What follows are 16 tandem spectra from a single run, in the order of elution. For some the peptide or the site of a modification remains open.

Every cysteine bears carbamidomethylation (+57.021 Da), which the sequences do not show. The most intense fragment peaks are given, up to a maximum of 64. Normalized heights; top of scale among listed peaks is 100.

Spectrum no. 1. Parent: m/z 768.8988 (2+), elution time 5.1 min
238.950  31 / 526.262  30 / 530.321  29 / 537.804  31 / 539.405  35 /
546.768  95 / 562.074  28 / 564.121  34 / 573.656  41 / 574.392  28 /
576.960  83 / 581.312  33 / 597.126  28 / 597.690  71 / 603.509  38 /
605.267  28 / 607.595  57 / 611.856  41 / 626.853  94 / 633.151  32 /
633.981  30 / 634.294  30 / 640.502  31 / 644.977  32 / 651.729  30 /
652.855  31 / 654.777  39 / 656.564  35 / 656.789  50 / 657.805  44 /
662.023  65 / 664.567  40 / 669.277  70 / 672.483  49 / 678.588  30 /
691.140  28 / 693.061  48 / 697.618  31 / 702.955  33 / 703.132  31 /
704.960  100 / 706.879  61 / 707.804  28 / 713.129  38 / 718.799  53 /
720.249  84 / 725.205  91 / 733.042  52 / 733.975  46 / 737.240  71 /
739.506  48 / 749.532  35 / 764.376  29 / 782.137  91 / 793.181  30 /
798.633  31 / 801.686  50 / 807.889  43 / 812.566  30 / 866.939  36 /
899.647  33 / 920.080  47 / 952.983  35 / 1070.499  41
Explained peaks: none made
Potential peptides: no confident match

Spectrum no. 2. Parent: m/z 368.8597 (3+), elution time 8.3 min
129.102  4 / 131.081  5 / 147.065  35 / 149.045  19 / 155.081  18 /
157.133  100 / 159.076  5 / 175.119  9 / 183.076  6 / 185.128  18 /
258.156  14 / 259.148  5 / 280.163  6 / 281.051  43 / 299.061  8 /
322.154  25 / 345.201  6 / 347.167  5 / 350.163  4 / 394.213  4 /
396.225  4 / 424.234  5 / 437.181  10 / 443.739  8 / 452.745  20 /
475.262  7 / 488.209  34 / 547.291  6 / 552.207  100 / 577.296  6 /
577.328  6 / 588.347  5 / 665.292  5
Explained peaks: y1 +R 175.119, y3 +GD 347.167, y4 +K 475.262, y5 +L 588.347, y6++ +T 345.201, y8++ +GT 424.234, y9++ +G 452.745, y9-H2O++ 443.739, b2-H2O 183.076
Potential peptides: {"EAGGTTLKGDR": "90%"}
PTMs: none; Precursor error: +0.2 ppm; Intensity explained: 13%; Backbone bonds with an ion: 7 of 10; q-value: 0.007

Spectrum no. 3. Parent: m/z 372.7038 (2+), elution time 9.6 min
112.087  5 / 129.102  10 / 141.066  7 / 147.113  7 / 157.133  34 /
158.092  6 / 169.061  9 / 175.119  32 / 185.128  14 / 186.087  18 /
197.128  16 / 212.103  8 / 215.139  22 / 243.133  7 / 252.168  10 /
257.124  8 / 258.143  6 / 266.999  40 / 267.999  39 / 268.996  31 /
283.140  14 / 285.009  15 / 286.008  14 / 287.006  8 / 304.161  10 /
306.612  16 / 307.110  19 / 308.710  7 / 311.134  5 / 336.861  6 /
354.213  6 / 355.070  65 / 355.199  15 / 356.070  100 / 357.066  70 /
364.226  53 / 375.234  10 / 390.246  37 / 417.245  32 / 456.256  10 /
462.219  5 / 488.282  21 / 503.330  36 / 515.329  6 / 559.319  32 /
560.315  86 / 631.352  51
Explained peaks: none made
Potential peptides: no peptide assigned

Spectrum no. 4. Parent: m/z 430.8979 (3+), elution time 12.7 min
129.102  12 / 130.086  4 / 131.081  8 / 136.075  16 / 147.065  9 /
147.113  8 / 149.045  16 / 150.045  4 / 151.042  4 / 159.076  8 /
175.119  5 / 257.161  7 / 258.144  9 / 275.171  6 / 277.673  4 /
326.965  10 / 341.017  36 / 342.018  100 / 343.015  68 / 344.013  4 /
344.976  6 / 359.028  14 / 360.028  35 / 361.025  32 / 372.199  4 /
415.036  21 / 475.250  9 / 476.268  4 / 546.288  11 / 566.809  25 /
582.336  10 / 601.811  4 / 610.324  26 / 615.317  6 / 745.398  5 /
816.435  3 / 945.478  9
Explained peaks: y1 +K 147.113, y2 +Q 275.171, y4 +AE 475.250, y5 +A 546.288, y10++ 566.809, y11++ +S 610.324, b2 +AS 159.076, b4 +GR 372.199, b6 +PL 582.336, b7 +Y 745.398, b8 +A 816.435, y1-H2O 129.102, y1-NH3 130.086, y2-H2O 257.161, y2-NH3 258.144, y11-NH3++ 601.811, a2 131.081, Y immonium 136.075
Potential peptides: {"ASGRPLYAAEQK": "98%"}
PTMs: none; Precursor error: -0.7 ppm; Intensity explained: 31%; Backbone bonds with an ion: 8 of 11; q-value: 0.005

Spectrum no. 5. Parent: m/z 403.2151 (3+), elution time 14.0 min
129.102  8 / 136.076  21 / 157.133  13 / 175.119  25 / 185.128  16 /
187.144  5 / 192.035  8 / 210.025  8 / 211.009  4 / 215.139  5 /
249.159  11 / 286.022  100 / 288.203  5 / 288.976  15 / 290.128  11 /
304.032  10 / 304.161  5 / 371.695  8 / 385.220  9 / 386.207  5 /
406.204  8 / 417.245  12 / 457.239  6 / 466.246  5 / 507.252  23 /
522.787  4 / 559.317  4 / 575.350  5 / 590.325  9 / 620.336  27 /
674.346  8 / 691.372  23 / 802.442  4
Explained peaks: y1 +R 175.119, y2 +E 304.161, y3 +L 417.245, y5 +AA 559.317, y6 +D 674.346, y7 +K 802.442, y8++ +E 466.246, y9++ +I 522.787, y8-H2O++ 457.239, a2 249.159, Y immonium 136.076
Potential peptides: {"YIEKDAALER": "99%"}
PTMs: none; Precursor error: -0.8 ppm; Intensity explained: 24%; Backbone bonds with an ion: 8 of 9; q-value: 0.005

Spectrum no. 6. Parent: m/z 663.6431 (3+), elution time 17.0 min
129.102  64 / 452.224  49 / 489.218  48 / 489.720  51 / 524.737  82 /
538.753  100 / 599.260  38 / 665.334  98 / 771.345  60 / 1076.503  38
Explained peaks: y4 452.224, y5 +M[Oxidation] 599.260, y7 +TA 771.345, b11 1076.503, b11++ 538.753
Potential peptides: {"VPAEHAAGLDDAATAM[Oxidation]GGYR": "60%"}

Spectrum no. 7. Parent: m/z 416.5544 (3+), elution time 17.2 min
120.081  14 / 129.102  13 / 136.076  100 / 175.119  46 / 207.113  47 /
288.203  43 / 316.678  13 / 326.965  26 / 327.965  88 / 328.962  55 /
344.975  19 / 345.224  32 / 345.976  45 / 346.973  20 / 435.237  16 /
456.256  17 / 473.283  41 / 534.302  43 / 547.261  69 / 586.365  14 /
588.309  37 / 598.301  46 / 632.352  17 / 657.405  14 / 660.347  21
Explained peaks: y1 +R 175.119, y2 +I 288.203, y3 +G 345.224, y4 +Q 473.283, y5 +D 588.309, b5 547.261, b6 +L 660.347, y4-NH3 456.256, a6 632.352, F immonium 120.081
Potential peptides: {"FRDAGLDQGIR": "98%"}
PTMs: none; Precursor error: -0.4 ppm; Intensity explained: 38%; Backbone bonds with an ion: 6 of 10; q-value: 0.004

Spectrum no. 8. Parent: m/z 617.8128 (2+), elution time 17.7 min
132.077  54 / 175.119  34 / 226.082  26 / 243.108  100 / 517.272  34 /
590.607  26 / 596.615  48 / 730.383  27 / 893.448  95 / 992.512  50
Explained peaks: y1 +R 175.119, y5 517.272, y7 +NV 730.383, y8 +Y 893.448, y9 +V 992.512, b2 +NQ 243.108, b2-NH3 226.082
Potential peptides: {"NQVYNVAVGDR": "99%"}
PTMs: none; Precursor error: +0.7 ppm; Intensity explained: 74%; Backbone bonds with an ion: 5 of 10; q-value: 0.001

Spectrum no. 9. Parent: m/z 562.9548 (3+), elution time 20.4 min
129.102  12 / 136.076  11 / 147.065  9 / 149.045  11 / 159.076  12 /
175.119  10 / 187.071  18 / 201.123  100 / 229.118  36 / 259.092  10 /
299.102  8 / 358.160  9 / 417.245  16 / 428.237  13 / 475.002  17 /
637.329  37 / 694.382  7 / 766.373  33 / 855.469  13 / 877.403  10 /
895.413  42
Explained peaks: none made
Potential peptides: none found

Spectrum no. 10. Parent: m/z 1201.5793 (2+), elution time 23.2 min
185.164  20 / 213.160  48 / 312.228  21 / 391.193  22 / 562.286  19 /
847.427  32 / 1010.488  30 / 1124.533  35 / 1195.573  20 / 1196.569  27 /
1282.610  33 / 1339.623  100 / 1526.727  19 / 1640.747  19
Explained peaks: y3 +SER 391.193, y7 847.427, y8 +Y 1010.488, y9 +N 1124.533, y10 +A 1195.573, y11 +S 1282.610, y12 +G 1339.623, y15 +DSV 1640.747, b2 +VI 213.160, b3 +V 312.228, a2 185.164, y10 13C 1196.569
Potential peptides: {"VIVEGYTDSVGSANYNQTLSER": "90%"}
PTMs: none; Precursor error: +1.8 ppm; Intensity explained: 91%; Backbone bonds with an ion: 10 of 21; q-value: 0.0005

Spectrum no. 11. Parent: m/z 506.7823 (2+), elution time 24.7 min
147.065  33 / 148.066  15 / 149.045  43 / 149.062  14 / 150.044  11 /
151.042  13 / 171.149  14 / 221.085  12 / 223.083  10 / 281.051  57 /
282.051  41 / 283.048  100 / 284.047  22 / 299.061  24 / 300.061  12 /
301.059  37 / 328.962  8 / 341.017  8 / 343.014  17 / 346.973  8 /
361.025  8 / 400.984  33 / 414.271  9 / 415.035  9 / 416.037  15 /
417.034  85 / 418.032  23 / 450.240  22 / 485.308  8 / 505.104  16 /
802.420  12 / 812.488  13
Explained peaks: none made
Potential peptides: no reliable match

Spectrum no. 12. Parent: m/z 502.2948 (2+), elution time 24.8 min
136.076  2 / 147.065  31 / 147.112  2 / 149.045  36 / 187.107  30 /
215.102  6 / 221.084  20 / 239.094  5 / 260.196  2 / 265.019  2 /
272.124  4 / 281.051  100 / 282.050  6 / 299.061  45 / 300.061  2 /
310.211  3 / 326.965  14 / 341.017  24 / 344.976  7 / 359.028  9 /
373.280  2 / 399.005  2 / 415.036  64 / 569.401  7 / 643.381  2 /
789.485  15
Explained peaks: y1 +K 147.112, y2 +I 260.196, y3 +I 373.280, y5 +PV 569.401, y7 +GY 789.485, b2 +DV 215.102, b3 +G 272.124, a2 187.107, Y immonium 136.076
Potential peptides: {"DVGYPVIIK": "90%"}
PTMs: none; Precursor error: +0.1 ppm; Intensity explained: 16%; Backbone bonds with an ion: 6 of 8; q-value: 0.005

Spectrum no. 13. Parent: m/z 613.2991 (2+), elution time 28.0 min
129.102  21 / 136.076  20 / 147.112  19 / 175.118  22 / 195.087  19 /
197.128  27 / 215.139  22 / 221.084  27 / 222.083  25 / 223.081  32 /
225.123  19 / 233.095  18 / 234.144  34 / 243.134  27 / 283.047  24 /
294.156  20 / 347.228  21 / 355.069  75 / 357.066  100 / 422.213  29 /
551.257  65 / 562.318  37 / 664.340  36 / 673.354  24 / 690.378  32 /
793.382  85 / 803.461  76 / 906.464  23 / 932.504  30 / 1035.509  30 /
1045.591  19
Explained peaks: none made
Potential peptides: no reliable match

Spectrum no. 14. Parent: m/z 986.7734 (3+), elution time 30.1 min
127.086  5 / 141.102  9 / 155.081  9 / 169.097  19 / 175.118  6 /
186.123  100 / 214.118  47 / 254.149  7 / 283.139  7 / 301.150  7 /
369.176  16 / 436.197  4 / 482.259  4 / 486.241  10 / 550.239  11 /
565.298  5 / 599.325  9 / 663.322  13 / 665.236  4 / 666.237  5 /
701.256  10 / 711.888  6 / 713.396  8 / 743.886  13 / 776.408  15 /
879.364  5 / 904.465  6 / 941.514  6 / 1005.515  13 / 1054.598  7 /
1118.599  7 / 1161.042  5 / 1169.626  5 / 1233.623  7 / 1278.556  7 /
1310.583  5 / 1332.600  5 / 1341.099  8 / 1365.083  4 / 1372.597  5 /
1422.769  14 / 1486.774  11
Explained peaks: none made
Potential peptides: none found

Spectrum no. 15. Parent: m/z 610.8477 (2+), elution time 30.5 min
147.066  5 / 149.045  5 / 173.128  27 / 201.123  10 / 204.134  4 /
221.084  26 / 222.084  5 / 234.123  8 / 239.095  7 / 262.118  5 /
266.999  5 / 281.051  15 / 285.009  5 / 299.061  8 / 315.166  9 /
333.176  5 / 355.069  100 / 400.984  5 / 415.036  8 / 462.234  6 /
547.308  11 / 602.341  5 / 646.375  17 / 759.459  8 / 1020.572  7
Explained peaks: y2 +GK 204.134, y3 +E 333.176, y5 +TL 547.308, y6 +V 646.375, y7 +I 759.459, y9 +NF 1020.572, b2 +SL 201.123, b3 +N 315.166, b4 +F 462.234, a2 173.128
Potential peptides: {"SLNFIVTLEGK": "95%"}
PTMs: none; Precursor error: -0.3 ppm; Intensity explained: 33%; Backbone bonds with an ion: 7 of 10; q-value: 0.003

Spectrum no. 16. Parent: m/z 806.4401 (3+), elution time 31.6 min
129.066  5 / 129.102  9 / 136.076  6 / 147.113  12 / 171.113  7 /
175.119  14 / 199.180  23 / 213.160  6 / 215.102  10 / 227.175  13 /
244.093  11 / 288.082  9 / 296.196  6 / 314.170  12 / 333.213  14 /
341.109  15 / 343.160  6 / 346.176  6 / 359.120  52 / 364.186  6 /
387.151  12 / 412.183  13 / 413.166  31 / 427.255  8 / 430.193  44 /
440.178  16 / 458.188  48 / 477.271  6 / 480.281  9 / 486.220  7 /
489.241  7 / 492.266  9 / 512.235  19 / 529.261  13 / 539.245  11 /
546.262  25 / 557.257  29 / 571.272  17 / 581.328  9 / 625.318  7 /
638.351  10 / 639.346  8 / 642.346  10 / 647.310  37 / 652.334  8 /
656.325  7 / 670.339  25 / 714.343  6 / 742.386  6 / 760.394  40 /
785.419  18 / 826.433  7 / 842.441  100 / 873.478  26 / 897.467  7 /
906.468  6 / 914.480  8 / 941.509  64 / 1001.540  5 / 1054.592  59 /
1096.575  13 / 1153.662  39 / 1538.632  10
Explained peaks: y1 +R 175.119, y5 489.241, y6 +G 546.262, y7 +T 647.310, y8 +L 760.394, y9 +L 873.478, y10 +Q 1001.540, y18++ 914.480, b2 +IL 227.175, b4 +SY 477.271, y8-H2O 742.386, y10-H2O++ 492.266, b3-H2O 296.196, a2 199.180, internal-LSY-H2O 346.176, internal-LSY 364.186, internal-EEGA 387.151, Y immonium 136.076
Potential peptides: {"ILSYLQIAKEEGAQLLTGGGAER": "90%"}
PTMs: none; Precursor error: +0.9 ppm; Intensity explained: 23%; Backbone bonds with an ion: 10 of 22; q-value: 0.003
Probable co-eluting peptide: AGDDVVLVGFGTFSVK (2+, m/z 805.92): b2 129.066, y1 147.113, b3 244.093, y3 333.213, b4 359.120, b5 458.188, y4 480.281, b6 557.257, y5 581.328, y6 638.351, b7 670.339, y7 785.419, b9 826.433, y8 842.441, y9 941.509, y10 1054.592, y11 1153.662

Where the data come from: Conditions of this sample: material: biological traces on historical clothing; extract: SDS-PAGE single band, trypsin digest. Proteins were cut into peptides with trypsin. The data come from Orbitrap Astral.